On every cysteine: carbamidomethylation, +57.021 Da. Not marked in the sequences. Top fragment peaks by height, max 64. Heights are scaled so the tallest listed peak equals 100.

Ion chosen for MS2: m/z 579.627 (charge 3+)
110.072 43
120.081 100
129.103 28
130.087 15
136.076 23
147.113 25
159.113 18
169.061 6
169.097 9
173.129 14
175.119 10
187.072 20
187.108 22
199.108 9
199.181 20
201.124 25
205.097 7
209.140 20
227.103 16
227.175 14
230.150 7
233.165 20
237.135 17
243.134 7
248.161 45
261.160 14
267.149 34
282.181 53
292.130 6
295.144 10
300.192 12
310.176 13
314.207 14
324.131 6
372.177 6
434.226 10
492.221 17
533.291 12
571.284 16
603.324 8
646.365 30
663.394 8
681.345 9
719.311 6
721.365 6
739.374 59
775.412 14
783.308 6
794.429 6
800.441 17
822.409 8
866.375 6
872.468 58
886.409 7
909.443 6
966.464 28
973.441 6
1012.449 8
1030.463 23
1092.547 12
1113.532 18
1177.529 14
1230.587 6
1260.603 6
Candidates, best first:
1. VSLLFFGSM[Oxidation]PAHADTK [99%]
Mods: oxidation on M9
Theoretical neutral mass: 1735.8603 Da
Share of listed intensity explained: 71%
Bonds covered: 11 of 15
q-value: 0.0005
Measured neutral mass: 1735.859 Da
Residues the ladder does not order: V1-S2, L4-F5, P10-A11, A13-D14
Fragment ions: 110.072 imm. H; 120.081 imm. F; 129.103 y1-H2O; 130.087 y1-NH3; 147.113 y1; 159.113 a2; 169.097 b2-H2O; 173.129 SL-CO internal; 187.072 AD internal; 187.108 b2; 199.181 LL-CO internal; 201.124 SL internal; 205.097 FG internal; 227.175 LL internal; 230.150 y2-H2O; 233.165 LF-CO internal; 248.161 y2; 261.160 LF internal; 267.149 FF-CO internal; 282.181 b3-H2O; 292.130 FGS internal; 295.144 FF internal; 300.192 b3; 314.207 SLL internal; 324.131 HAD internal; 434.226 y4; 492.221 PAHAD internal; 571.284 y5; 721.365 y7-H2O; 739.374 y7; 822.409 y8-CH4SO; 886.409 y8; 909.443 y9-CH4SO; 966.464 y10-CH4SO; 973.441 y9; 1012.449 y10-H2O; 1030.463 y10; 1113.532 y11-CH4SO; 1177.529 y11; 1260.603 y12-CH4SO

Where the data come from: The study covers Spodoptera frugiperda and Trichoplusia ni. Protein cleavage by trypsin. Note that fragments of known charge are reported as if singly charged.